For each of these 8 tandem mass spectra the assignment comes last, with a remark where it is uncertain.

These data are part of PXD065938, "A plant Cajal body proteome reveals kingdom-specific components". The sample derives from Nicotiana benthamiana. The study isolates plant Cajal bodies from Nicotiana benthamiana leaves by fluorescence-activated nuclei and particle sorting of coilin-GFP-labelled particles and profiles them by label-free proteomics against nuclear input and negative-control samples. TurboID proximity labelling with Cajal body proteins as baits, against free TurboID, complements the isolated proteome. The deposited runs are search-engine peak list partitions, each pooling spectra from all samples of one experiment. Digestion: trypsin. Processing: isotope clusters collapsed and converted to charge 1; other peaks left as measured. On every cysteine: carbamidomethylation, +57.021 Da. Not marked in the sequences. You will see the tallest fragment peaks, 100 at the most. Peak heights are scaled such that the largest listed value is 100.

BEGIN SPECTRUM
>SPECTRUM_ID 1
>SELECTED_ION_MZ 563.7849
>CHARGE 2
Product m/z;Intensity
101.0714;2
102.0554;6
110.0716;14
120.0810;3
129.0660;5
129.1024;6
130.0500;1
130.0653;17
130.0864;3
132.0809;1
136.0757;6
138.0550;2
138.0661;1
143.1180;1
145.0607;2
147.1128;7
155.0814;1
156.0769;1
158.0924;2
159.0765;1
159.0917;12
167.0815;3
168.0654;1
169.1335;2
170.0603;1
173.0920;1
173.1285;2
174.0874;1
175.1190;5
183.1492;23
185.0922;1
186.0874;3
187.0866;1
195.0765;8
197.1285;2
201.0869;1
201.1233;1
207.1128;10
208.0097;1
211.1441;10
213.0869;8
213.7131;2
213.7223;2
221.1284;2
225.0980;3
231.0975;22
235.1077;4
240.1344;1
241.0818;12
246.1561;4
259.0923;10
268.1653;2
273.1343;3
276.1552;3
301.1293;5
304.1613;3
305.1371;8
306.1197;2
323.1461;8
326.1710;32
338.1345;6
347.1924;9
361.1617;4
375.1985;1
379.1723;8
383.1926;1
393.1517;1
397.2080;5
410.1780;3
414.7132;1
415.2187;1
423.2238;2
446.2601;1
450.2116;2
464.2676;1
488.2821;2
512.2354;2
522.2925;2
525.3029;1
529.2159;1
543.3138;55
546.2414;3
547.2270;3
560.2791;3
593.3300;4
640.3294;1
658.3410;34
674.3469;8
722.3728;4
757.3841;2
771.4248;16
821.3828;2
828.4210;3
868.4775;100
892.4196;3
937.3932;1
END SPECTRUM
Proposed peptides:
* EEPLDPVAEK (99%)
Fragment annotation:
102.06  a1
129.10  y1-H2O
130.09  y1-NH3
147.11  y1
169.13  internal-PV-CO
173.09  internal-AE-CO
183.15  internal-PL-CO
185.09  internal-DP-CO
197.13  internal-PV
201.09  internal-AE
211.14  internal-PL
213.09  internal-DP
231.10  a2
241.08  b2-H2O
259.09  b2
268.17  internal-PVA
276.16  y2
326.17  internal-PLD
338.13  b3-H2O
347.19  y3
383.19  internal-DPVA
397.21  internal-PVAE
423.22  internal-PLDP
446.26  y4
522.29  internal-PLDPV
525.30  y5-H2O
543.31  y5
593.33  internal-PLDPVA
640.33  y6-H2O
658.34  y6
771.42  y7
868.48  y8

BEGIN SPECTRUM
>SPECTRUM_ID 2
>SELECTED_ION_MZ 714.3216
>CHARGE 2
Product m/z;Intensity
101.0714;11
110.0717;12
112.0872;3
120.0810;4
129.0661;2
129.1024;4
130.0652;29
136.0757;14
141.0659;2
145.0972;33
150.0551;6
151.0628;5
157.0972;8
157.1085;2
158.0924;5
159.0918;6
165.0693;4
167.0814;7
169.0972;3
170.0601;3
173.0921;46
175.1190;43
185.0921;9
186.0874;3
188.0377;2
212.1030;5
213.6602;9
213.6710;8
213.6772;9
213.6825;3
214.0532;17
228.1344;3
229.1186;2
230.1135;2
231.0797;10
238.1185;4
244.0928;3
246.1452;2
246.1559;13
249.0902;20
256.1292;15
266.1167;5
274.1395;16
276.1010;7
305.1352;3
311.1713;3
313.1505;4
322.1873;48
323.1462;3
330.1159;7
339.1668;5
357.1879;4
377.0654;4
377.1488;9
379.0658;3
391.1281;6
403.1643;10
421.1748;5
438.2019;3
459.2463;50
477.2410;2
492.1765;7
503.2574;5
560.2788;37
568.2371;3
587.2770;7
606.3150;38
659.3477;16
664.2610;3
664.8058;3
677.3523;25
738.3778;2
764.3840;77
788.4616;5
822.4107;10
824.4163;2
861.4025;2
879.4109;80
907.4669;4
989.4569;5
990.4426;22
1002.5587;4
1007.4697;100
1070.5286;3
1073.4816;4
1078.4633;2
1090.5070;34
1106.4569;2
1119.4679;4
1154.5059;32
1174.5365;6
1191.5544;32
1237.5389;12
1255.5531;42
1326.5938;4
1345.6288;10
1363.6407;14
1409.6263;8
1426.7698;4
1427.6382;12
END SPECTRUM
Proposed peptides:
* TATM[Oxidation]QDSAFHFR (99%)
Fragment annotation:
101.07  Imm-Q
110.07  Imm-H
112.09  Imm-R-NH3
120.08  Imm-F
145.10  a2
157.11  y1-H2O
158.09  y1-NH3
173.09  b2
175.12  y1
231.08  internal-TM[Oxidation]-H2O
244.09  internal-QD
246.15  a3
249.09  internal-TM[Oxidation]
256.13  b3-H2O
274.14  b3
276.10  internal-M[Oxidation]Q
322.19  y2
377.15  internal-TM[Oxidation]Q
391.13  internal-M[Oxidation]QD
403.16  b4-H2O
421.17  b4
459.25  y3
492.18  internal-TM[Oxidation]QD
606.32  y4
664.26  b6
677.35  y5
764.38  y6
861.40  y7-H2O
879.41  y7
989.46  y8-H2O
990.44  y8-NH3
1007.47  y8
1078.46  a10
1090.51  y9-CH4SO
1106.46  b10
1154.51  y9
1191.55  y10-CH4SO
1237.54  y10-H2O
1255.55  y10
1326.59  y11
1427.64  precursor

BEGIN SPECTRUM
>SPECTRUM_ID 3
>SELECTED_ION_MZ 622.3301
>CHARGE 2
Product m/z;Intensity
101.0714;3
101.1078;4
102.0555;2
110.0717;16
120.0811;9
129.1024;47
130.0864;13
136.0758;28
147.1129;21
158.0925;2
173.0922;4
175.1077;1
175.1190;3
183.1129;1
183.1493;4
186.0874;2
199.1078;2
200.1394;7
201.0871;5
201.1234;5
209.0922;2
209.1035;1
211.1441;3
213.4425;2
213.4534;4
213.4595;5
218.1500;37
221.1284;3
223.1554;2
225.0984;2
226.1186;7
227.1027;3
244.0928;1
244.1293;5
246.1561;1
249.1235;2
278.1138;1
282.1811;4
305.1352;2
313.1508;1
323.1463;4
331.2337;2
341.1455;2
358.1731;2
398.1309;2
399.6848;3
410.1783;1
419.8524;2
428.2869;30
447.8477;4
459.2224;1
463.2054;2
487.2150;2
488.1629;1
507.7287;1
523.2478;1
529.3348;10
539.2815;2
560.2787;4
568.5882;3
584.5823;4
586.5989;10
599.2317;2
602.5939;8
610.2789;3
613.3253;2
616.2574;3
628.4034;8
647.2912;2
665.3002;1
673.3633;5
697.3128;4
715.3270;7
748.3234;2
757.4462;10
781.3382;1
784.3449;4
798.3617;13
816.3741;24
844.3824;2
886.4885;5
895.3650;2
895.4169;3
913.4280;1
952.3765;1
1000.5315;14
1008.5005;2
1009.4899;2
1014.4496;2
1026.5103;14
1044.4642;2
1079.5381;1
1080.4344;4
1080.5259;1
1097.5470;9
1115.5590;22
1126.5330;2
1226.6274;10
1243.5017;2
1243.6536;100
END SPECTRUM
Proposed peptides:
* KDNEEVTPIAK (99%)
Fragment annotation:
101.11  a1
102.06  Imm-E
129.10  y1-H2O
130.09  y1-NH3
147.11  y1
183.15  internal-PI-CO
199.11  internal-TP
200.14  y2-H2O
201.12  y2-NH3
211.14  internal-PI
218.15  y2
226.12  b2-H2O
227.10  b2-NH3
244.09  internal-NE
244.13  b2
282.18  internal-PIA
331.23  y3
341.15  b3-NH3
358.17  b3
399.68  b7-H2O²⁺
428.29  y4
459.22  a4
487.22  b4
488.16  internal-DNEE
529.33  y5
599.23  b5-NH3
613.33  precursor-H2O²⁺
616.26  b5
628.40  y6
697.31  b6-H2O
715.33  b6
757.45  y7
798.36  b7-H2O
816.37  b7
886.49  y8
895.42  b8-H2O
913.43  b8
1000.53  y9
1008.50  b9-H2O
1009.49  b9-NH3
1026.51  b9
1079.54  b10-H2O
1080.53  b10-NH3
1097.55  b10
1115.56  y10
1243.65  precursor

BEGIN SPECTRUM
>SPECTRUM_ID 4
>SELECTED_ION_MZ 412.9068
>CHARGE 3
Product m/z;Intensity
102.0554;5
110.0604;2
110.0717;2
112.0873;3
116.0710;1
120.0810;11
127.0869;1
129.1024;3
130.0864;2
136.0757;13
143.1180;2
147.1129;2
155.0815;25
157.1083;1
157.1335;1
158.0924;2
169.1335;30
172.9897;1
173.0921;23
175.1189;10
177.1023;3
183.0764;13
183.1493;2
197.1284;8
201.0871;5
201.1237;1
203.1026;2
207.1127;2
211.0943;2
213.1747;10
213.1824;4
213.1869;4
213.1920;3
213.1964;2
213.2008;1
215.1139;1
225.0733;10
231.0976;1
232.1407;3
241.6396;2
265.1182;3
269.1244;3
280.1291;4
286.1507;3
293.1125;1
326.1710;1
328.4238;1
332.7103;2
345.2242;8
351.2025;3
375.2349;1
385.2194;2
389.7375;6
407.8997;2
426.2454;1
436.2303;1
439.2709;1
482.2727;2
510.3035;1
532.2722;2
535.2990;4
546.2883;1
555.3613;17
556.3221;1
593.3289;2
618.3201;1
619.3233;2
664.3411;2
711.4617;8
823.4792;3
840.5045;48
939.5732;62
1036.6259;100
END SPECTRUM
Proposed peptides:
* EAPVERPILGR (99%)
Fragment annotation:
102.06  a1
112.09  Imm-R-NH3
157.11  y1-H2O
158.09  y1-NH3
169.13  internal-PV-CO
173.09  a2
175.12  y1
183.08  b2-H2O
197.13  internal-PV
201.09  b2
215.11  y2-NH3
232.14  y2
280.13  b3-H2O
286.15  internal-ER
326.17  internal-PVE
345.22  y3
385.22  internal-VER
482.27  internal-PVER
510.30  y9-NH3²⁺
555.36  y5
664.34  b6-H2O
711.46  y6
823.48  y7-NH3
840.50  y7
939.57  y8
1036.63  y9

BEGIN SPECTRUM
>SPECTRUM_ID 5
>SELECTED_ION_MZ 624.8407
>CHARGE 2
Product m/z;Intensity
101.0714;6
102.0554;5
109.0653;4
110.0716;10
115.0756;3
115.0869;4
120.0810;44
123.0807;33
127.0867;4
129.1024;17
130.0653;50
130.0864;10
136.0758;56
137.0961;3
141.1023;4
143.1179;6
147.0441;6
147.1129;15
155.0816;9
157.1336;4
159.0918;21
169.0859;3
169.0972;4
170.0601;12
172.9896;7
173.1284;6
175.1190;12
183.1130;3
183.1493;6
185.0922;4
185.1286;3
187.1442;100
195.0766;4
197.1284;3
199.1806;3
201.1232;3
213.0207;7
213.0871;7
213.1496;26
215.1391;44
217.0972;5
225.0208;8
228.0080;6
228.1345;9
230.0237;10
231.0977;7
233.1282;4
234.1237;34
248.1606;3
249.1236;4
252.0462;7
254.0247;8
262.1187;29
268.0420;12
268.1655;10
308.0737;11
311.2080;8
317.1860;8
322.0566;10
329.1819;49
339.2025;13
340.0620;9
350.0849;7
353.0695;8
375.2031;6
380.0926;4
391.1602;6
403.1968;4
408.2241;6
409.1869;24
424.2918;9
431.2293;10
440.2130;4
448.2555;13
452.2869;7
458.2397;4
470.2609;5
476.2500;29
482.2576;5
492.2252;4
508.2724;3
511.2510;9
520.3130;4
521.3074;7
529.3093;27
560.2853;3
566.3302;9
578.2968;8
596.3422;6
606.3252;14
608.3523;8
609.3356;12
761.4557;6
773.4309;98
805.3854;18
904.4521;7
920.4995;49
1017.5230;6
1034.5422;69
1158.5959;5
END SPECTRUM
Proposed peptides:
* TLNFFPPLSGR (99%)
Fragment annotation:
120.08  Imm-F
173.13  internal-LS-CO
175.12  y1
183.11  internal-LS-H2O
187.14  a2
197.13  b2-H2O
201.12  internal-LS
215.14  b2
228.13  internal-LN
234.12  internal-NF-CO
262.12  internal-NF
329.18  b3
375.20  internal-LNF
409.19  internal-NFF
448.26  a4
458.24  b4-H2O
476.25  b4
529.31  y5
608.35  y6-H2O
609.34  y6-NH3
773.43  y7
920.50  y8
1034.54  y9

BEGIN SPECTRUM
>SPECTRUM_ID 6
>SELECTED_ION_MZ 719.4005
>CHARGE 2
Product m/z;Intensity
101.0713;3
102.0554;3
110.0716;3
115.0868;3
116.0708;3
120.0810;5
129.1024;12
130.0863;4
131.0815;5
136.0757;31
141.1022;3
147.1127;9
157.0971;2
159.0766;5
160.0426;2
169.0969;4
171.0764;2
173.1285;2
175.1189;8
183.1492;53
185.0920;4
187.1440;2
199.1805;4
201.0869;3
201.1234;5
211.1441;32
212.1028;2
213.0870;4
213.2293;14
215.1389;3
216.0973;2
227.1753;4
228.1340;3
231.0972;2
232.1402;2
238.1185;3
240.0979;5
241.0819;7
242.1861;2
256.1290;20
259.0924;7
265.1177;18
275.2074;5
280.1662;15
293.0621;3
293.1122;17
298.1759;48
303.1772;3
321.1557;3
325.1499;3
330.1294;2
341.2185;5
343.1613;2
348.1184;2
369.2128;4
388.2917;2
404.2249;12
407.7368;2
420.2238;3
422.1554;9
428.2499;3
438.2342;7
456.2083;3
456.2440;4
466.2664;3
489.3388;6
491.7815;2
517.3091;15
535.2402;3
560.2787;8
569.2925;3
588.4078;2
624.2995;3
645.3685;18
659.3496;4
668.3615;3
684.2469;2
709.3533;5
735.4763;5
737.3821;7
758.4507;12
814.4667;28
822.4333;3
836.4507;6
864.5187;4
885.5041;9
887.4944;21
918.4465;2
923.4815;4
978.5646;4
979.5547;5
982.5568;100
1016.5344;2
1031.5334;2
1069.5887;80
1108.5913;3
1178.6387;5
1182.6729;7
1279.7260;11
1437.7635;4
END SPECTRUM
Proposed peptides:
* SAPISPAPTEQIVK (99%)
Fragment annotation:
101.07  Imm-Q
102.06  Imm-E
129.10  y1-H2O
130.09  y1-NH3
131.08  a2
147.11  y1
159.08  b2
228.13  a3
238.12  b3-H2O
256.13  b3
280.17  internal-PIS-H2O
298.18  internal-PIS
341.22  a4
369.21  b4
407.74  y7²⁺
428.25  a5
438.23  b5-H2O
456.21  internal-PTEQ
456.24  b5
466.27  internal-PISPA
491.78  y9²⁺
569.29  internal-PTEQI
624.30  internal-PAPTEQ
668.36  internal-PTEQIV
814.47  y7
822.43  b9
885.50  y8
982.56  y9
1069.59  y10
1182.67  y11
1279.73  y12

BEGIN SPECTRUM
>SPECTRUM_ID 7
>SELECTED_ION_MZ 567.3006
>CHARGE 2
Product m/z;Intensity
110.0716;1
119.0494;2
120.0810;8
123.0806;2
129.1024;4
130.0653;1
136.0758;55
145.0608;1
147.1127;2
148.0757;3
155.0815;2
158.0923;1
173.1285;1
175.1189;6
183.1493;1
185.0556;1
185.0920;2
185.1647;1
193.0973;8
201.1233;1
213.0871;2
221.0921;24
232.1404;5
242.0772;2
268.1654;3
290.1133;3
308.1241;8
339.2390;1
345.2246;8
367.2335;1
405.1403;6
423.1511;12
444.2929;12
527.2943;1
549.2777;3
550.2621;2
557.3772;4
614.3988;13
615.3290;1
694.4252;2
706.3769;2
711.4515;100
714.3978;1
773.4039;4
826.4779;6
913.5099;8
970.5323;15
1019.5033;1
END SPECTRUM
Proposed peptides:
* YGSDPGLVLGR (99%)
Fragment annotation:
136.08  Imm-Y
145.06  internal-GS
155.08  internal-PG
158.09  y1-NH3
175.12  y1
185.09  internal-DP-CO
193.10  a2
213.09  internal-DP
221.09  b2
232.14  y2
268.17  internal-PGL
290.11  b3-H2O
308.12  b3
345.22  y3
367.23  internal-PGLV
405.14  b4-H2O
423.15  b4
444.29  y4
557.38  y5
614.40  y6
694.43  y7-NH3
711.45  y7
826.48  y8
913.51  y9
970.53  y10

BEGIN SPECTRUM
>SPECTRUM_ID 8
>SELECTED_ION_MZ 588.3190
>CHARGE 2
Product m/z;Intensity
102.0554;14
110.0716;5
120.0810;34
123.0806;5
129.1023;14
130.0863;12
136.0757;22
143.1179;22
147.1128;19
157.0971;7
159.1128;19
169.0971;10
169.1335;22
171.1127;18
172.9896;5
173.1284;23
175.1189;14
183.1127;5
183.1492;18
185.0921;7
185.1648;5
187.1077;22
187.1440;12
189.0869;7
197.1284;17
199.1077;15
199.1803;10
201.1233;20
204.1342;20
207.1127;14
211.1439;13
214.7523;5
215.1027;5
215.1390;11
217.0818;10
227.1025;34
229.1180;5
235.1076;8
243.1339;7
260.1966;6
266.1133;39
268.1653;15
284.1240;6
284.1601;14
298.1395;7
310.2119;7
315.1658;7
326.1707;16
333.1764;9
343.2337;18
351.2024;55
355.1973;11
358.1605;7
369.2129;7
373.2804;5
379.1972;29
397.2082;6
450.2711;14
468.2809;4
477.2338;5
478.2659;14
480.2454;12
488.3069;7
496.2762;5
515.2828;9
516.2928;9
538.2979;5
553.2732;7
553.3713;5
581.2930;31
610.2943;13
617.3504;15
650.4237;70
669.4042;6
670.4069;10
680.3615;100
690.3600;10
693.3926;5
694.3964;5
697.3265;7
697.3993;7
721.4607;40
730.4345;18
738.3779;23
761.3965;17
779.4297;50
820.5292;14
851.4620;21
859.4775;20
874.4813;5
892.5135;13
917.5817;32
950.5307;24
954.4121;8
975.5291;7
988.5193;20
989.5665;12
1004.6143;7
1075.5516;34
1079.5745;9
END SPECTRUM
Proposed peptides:
* EGPVIVTFEGK (50%)
* EGPVVITFEGK (20%)
Two adjacent residues could be the other way round.
Fragment annotation for the leading candidate:
102.06  a1
120.08  Imm-F
129.10  y1-H2O
130.09  y1-NH3
147.11  y1
187.11  y2-NH3
204.13  y2
266.11  b3-H2O
284.12  b3
310.21  internal-PVI
315.17  y3-H2O
333.18  y3
468.28  a5
477.23  internal-VTFE
478.27  b5-H2O
480.25  y4
496.28  b5
515.28  y10-NH3²⁺
581.29  y5
680.36  y6
892.51  y8
989.57  y9